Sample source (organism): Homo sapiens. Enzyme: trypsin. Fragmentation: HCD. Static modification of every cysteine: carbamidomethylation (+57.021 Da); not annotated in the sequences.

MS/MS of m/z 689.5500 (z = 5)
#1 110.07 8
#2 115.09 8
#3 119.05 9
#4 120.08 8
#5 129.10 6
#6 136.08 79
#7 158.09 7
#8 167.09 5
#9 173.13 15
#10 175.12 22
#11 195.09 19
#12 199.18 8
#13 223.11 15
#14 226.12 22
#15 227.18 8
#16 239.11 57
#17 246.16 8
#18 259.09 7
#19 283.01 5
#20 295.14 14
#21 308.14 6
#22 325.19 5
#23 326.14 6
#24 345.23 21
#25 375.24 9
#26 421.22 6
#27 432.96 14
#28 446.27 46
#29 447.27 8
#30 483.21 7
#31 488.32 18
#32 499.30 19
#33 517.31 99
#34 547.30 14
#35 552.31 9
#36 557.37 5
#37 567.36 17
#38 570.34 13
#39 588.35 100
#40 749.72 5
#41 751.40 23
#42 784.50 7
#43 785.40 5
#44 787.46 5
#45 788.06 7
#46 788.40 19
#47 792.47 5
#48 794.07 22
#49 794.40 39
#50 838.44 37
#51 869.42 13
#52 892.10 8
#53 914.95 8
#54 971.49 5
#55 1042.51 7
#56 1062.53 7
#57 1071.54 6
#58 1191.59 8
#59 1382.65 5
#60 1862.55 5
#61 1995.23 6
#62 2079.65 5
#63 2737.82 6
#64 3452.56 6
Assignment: THSLLGSGTTEENKENDLRPSLPQSYAATVAR with an M+1 precursor
How sure: tentative
Close rivals: THSLLGSGTTEEN(deam)KENDLRPSLPQSYAATVAR - speculative; THSLLGSGTTEENKEN(deam)DLRPSLPQSYAATVAR - speculative
Source protein: WD repeat domain phosphoinositide-interacting protein 1 (WIPI1, Q5MNZ9); Protein's organism: Homo sapiens
Matched peaks (top candidate):
#1 110.07 8 imm(H)
#2 115.09 8 n/a
#3 119.05 9 n/a
#4 120.08 8 n/a
#5 129.10 6 n/a
#6 136.08 79 imm(Y)
#7 158.09 7 y1-NH3
#8 167.09 5 n/a
#9 173.13 15 n/a
#10 175.12 22 y1
#11 195.09 19 n/a
#12 199.18 8 internal LL-CO
#13 223.11 15 n/a
#14 226.12 22 internal PQ
#15 227.18 8 internal LL
#16 239.11 57 b2
#17 246.16 8 y2
#18 259.09 7 internal EE
#19 283.01 5 n/a
#20 295.14 14 n/a
#21 308.14 6 b3-H2O
#22 325.19 5 n/a
#23 326.14 6 b3
#24 345.23 21 y3
#25 375.24 9 n/a
#26 421.22 6 b4-H2O
#27 432.96 14 n/a
#28 446.27 46 y4
#29 447.27 8 n/a
#30 483.21 7 n/a
#31 488.32 18 n/a
#32 499.30 19 y5-H2O
#33 517.31 99 y5
#34 547.30 14 n/a
#35 552.31 9 b5
#36 557.37 5 n/a
#37 567.36 17 n/a
#38 570.34 13 y6-H2O
#39 588.35 100 y6
#40 749.72 5 n/a
#41 751.40 23 n/a
#42 784.50 7 n/a
#43 785.40 5 n/a
#44 787.46 5 n/a
#45 788.06 7 n/a
#46 788.40 19 n/a
#47 792.47 5 n/a
#48 794.07 22 b22+++
#49 794.40 39 b22+++ 13C
#50 838.44 37 y8
#51 869.42 13 n/a
#52 892.10 8 n/a
#53 914.95 8 n/a
#54 971.49 5 n/a
#55 1042.51 7 n/a
#56 1062.53 7 n/a
#57 1071.54 6 n/a
#58 1191.59 8 n/a
#59 1382.65 5 n/a
#60 1862.55 5 n/a
#61 1995.23 6 n/a
#62 2079.65 5 n/a
#63 2737.82 6 n/a
#64 3452.56 6 n/a